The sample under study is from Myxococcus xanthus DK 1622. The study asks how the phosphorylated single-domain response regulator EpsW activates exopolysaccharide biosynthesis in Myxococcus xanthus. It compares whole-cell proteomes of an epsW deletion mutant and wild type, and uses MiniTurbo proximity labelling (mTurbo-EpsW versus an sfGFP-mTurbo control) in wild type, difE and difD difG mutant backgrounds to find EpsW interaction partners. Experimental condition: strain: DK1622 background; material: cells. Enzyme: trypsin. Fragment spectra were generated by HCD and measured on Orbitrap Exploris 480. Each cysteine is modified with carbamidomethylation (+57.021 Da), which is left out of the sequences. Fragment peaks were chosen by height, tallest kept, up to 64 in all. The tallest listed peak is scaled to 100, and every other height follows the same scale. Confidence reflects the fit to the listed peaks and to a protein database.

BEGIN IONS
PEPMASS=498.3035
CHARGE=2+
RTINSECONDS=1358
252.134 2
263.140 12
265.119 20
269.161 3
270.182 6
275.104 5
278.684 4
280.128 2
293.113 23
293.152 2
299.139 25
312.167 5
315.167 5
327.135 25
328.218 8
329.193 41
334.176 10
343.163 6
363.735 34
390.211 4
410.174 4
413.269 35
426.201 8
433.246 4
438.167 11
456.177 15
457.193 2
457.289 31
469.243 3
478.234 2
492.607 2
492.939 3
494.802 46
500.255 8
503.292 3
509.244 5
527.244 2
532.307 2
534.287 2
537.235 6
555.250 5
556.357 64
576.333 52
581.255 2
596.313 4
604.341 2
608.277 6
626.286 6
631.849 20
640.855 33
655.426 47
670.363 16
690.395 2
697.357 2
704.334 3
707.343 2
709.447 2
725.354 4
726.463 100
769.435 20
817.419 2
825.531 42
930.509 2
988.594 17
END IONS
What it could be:
* LIVGLGNPGR 0.90
Modified residues: none
Precursor error: +0.1 ppm
Backbone bonds with an ion: 4 of 9
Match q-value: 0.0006
From protein: Peptidyl-tRNA hydrolase (pth, Q1D292)
Observed mass: 994.592 Da
Order not shown by the fragments: G4-L5, G6-N7, P8-R10
Ions assigned:
y3-NH3	312.167
y3	329.193
y9-NH3++	433.246
y5	500.255
y6-NH3	596.313
y7	670.363
y8	769.435
Probable second peptide in the scan: GGVEYYVAVVKPGR (3+), giving b4 343.163, y4 457.289, y5 556.357, y6 655.426, y7 726.463, y8 825.531, y9 988.594